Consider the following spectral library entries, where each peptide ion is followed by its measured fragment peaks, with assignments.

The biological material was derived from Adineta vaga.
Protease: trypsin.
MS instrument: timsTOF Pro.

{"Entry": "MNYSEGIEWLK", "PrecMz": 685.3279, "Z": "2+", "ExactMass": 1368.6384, "mass_to_charge": [1238.608, 1209.636, 1157.625, 1156.620, 1134.545, 1124.564, 1107.540, 1106.555, 1096.522, 1076.459, 979.480, 961.499, 957.484, 945.537, 939.534, 906.478, 906.385, 905.454, 875.429, 874.468, 865.374, 856.462, 856.448, 837.379, 815.503, 806.407, 788.390, 775.362, 769.372, 747.441, 747.421, 745.428, 745.357, 743.446, 728.372, 716.433, 702.315, 688.405, 687.309, 682.244, 679.294, 677.345, 668.306, 667.809, 665.232, 661.319, 661.284, 644.376, 642.285, 636.837, 635.351, 621.308, 615.809, 615.327, 611.296, 608.215, 607.201, 603.785, 603.349, 600.321, 599.317, 591.305, 584.824, 578.814, 575.319, 570.310, 563.290, 557.313, 556.307, 555.794, 554.298, 550.250, 534.193, 532.239, 498.219, 497.273, 496.190, 480.161, 479.159, 461.153, 451.166, 446.280, 441.198, 429.216, 426.185, 411.156, 409.157, 398.207, 393.131, 392.125, 391.095, 364.135, 362.134, 357.151, 347.135, 342.133, 285.118, 260.200, 246.091, 233.090], "i": [10, 4, 15, 14, 6, 50, 5, 5, 4, 4, 4, 100, 4, 6, 4, 5, 4, 4, 4, 52, 11, 6, 4, 4, 8, 5, 6, 5, 4, 4, 4, 60, 3, 9, 4, 7, 6, 15, 4, 5, 4, 6, 9, 6, 4, 5, 4, 6, 4, 5, 4, 4, 6, 4, 4, 4, 4, 4, 7, 4, 4, 6, 8, 39, 26, 4, 5, 6, 5, 7, 6, 5, 4, 4, 8, 5, 7, 4, 4, 9, 17, 18, 7, 9, 5, 5, 27, 5, 6, 4, 5, 6, 4, 4, 4, 9, 8, 4, 24, 4], "ion": ["y10", "", "", "", "", "y9", "y9-NH3", "y9-H2O", "", "", "", "y8", "", "", "", "", "", "", "", "y7", "", "y7-H2O", "", "", "", "", "", "", "", "", "", "y6", "", "", "", "", "", "y5", "", "b6", "", "", "", "", "b6-NH3", "", "", "", "", "", "", "", "", "", "y10-NH3²⁺", "", "", "", "", "", "", "", "", "", "y4", "", "", "y4-H2O", "", "", "", "", "", "", "", "", "b4", "", "b4-NH3", "", "", "y3", "", "int. IEW", "", "", "b3", "", "", "b3-NH3", "", "", "", "", "", "", "", "y2", "b2", ""]}
Assignment confidence: 0.99